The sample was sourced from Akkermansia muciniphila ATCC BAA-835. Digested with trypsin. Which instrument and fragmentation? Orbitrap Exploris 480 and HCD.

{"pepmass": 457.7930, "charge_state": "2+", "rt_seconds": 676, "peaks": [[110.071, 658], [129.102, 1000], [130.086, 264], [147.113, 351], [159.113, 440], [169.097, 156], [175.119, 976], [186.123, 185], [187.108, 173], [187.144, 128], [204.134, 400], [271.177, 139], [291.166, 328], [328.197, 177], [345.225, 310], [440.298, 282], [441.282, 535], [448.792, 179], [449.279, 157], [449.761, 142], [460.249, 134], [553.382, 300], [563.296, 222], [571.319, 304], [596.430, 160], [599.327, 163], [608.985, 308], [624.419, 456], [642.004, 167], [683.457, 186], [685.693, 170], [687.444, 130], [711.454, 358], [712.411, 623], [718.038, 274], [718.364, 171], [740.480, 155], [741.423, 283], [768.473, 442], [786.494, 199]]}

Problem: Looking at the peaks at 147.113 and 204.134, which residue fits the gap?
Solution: Delta = 57.021; match: glycine (G) (residue mass 57.021).

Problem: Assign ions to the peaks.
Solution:
| m/z | ion |
|---|---|
| 147.113 | y1 |
| 204.134 | y2 |
| 291.166 | y3 |
| 687.444 | y7 |
| 440.298 | b4 |
| 553.382 | b5 |
| 624.419 | b6 |
| 711.454 | b7 |
| 768.473 | b8 |
| 129.102 | y1-18 |
| 130.086 | y1-17 |
| 186.123 | y2-18 |
| 187.108 | y2-17 |
| 683.457 | a7 |
| 740.480 | a8 |
| 449.279 | precursor-17(2+) |

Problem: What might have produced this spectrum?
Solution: ARLVLASGK
Estimated probability: 99%

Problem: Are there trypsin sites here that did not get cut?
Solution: Uncut after R2; total 1.